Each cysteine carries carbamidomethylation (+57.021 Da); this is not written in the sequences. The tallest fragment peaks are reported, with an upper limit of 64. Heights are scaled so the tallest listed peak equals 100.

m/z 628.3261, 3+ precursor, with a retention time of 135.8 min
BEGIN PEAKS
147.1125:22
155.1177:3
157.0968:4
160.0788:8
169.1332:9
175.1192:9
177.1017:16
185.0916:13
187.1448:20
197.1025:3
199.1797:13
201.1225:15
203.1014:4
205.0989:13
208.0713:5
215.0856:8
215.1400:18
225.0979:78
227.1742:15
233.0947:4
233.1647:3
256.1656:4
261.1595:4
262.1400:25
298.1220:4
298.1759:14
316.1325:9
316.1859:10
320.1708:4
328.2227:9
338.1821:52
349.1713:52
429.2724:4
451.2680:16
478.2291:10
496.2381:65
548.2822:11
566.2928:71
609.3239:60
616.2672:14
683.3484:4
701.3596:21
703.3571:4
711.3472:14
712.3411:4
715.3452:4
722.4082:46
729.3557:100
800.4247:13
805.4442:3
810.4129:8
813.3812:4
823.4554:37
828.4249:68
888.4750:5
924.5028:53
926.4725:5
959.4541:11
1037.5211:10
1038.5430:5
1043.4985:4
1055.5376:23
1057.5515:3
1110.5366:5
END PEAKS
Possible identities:
1. SHLLDYVMTTLLFSDK (very strong)
Elemental formula: C86H135N19O26S; Monoisotopic mass: 1881.9546 Da; Error: +1.0 ppm; Matched intensity: 86%; Bond coverage: 14 of 15; Taxon: Homo sapiens; Neutral mass: 1881.956 Da; Residues whose order the peaks leave open: S1-H2
Ion assignments: 147.1125: y1+, 262.1400: y2+, 349.1713: y3+, 496.2381: y4+, 609.3239: y5+, 722.4082: y6+, 823.4554: y7+, 924.5028: y8+, 1055.5376: y9+, 225.0979: b2+, 338.1821: b3+, 451.2680: b4+, 566.2928: b5+, 729.3557: b6+, 828.4249: b7+, 478.2291: y4-H2O+, 805.4442: y7-H2O+, 320.1708: b3-H2O+, 548.2822: b5-H2O+, 711.3472: b6-H2O+, 810.4129: b7-H2O+, 197.1025: a2+, 701.3596: a6+, 800.4247: a7+, 185.0916: int. TT-H2O, 187.1448: int. TL-CO, 199.1797: int. LL-CO, 203.1014: int. TT, 205.0989: int. MT-CO, 215.0856: int. MT-H2O, 215.1400: int. TL, 227.1742: int. LL, 233.0947: int. MT, 233.1647: int. LF-CO, 261.1595: int. LF, 298.1759: int. TTL-H2O, 316.1859: int. TTL, 328.2227: int. TLL, 429.2724: int. TTLL

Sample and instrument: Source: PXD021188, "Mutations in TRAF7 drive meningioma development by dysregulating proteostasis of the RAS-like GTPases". Material from Homo sapiens was analysed. Sample conditions: material: primary meningeal cells; extract: tryptic digest, total proteome. Protein digestion was performed with trypsin. The mass spectrometer was Q Exactive HF.